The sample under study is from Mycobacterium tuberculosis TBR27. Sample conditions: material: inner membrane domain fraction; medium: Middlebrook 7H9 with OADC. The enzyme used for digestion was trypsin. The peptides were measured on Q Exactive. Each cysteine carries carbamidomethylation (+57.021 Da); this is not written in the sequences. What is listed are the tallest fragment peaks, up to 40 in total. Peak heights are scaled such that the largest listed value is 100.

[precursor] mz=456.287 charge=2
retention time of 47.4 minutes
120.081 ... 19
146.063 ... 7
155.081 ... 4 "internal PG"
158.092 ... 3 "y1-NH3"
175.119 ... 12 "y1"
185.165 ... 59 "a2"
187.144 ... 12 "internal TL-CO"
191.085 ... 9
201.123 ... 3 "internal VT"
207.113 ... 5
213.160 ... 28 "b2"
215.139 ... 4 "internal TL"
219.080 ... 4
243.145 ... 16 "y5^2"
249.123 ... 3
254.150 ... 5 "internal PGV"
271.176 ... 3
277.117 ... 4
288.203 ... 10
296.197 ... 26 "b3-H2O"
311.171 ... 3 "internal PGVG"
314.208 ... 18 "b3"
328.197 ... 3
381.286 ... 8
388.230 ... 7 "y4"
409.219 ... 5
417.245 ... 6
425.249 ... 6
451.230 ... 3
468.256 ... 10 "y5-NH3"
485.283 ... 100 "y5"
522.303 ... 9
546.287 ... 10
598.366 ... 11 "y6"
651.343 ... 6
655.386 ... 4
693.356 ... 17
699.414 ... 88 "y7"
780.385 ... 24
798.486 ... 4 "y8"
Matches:
#1 LVTLPGVGR (99%)
Chemical formula: C41H74N12O11
Explained intensity: 72%
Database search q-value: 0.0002
Protein match: Endonuclease III (nth, P9WQ11)
Protein positions: 122-130
Precursor neutral mass: 910.559 Da
Residues the ladder does not order: G6-G8